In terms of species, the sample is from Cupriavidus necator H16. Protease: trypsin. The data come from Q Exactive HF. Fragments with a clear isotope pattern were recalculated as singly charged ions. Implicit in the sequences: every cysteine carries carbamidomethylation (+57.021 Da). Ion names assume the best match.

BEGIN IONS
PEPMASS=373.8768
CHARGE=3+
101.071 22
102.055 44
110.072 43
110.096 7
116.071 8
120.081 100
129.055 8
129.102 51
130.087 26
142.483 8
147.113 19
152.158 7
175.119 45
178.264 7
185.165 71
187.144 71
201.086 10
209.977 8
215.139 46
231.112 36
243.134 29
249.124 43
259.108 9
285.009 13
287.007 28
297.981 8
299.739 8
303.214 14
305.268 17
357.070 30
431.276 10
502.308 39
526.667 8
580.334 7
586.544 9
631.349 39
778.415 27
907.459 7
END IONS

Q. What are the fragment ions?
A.
* 120.08 = immonium F
* 185.17 = a2
* 175.12 = y1
* 102.06 = immonium E
* 502.31 = y4
* 631.35 = y5
* 778.42 = y6
* 101.07 = immonium Q
* 303.21 = y2
* 431.28 = y3
* 907.46 = y7

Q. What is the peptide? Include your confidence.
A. VLEFEAQKR [very strong]

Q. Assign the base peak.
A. Ion immonium F is the peak at m/z 120.081: the immonium ion of phenylalanine.

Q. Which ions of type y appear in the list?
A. y1, y2, y3, y4, y5, y6 and y7.

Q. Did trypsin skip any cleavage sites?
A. 1 left uncut: after K8.

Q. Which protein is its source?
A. 3-hydroxyacyl-[acyl-carrier-protein] dehydratase FabZ (fabZ, Q0KA27), residues 27 to 35.